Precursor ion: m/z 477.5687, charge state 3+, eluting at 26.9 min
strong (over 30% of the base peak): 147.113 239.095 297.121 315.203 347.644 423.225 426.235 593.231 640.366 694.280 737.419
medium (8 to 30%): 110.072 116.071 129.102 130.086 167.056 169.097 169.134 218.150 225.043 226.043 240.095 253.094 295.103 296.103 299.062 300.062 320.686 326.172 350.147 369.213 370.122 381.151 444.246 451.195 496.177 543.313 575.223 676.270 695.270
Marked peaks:
147.113 → y1
218.150 → y2
315.203 → y3
444.246 → y4
543.313 → y5
640.366 → y6
320.686 → y6++
737.419 → y7
369.213 → y7++
451.195 → b4
694.280 → b6
347.644 → b6++
129.102 → y1-H2O
130.086 → y1-NH3
426.235 → y4-H2O
676.270 → b6-H2O
169.097 → internal PA
253.094 → internal DH
326.172 → internal PVE
350.147 → internal PDH
381.151 → internal DHQ
423.225 → internal PPVE
496.177 → internal DHQD
593.231 → internal PDHQD
110.072 → Imm-H
Peptide candidates: {"TPDHQDPPVEPAK": "99%"}
PTMs: none | Formula: C62H95N17O22 | Theoretical neutral mass: 1429.6838 Da | Species: Drosophila melanogaster | Precursor neutral mass: 1429.684 Da | Stretches of unproven order: T1-H4, Q5-D6

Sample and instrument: Taxonomy: Drosophila melanogaster. Enzyme used for proteolysis: trypsin. The spectra come from Q Exactive, and fragmentation was by HCD.